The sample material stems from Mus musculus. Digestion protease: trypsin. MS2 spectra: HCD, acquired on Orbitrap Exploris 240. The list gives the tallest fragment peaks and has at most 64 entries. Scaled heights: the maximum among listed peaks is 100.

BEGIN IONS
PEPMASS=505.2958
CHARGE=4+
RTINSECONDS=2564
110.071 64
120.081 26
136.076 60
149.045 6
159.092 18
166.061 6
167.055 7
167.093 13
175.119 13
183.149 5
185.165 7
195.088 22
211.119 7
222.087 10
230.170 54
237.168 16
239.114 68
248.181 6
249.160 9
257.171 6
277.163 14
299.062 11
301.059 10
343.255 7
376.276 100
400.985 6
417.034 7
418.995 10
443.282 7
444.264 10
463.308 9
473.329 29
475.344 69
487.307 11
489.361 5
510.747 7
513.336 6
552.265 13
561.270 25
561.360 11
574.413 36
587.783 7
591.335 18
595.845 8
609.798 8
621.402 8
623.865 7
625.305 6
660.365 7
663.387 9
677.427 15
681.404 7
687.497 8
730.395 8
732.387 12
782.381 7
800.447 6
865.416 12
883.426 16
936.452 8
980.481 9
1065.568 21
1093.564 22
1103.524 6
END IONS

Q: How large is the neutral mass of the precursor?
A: A neutral mass of 2017.154 Da follows from (m/z − 1.00728) × 4.

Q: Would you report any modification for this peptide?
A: Reportable modification: yes; a TMT 6/10/11-plex tag on K16.

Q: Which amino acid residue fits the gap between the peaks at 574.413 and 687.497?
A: Spacing 113.084 -> leucine or isoleucine (L/I), residue mass 113.084.

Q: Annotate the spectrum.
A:
y1 +K[TMT6plex] 376.276
y2 +V 475.344
y3 +V 574.413
y4 +I 687.497
b2 +TH 239.114
b9++ 510.747
b10++ +T 561.270
b11++ +P 609.798
b10-H2O 1103.524
b10-H2O++ 552.265
a2 211.119
imm(H) 110.071
cleaved tag 230.170

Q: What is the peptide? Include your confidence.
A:
* THPGNRDLETPIIVVK[TMT6plex]: confident

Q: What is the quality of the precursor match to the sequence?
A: The theoretical m/z is 505.2954, which gives an error of +0.9 ppm.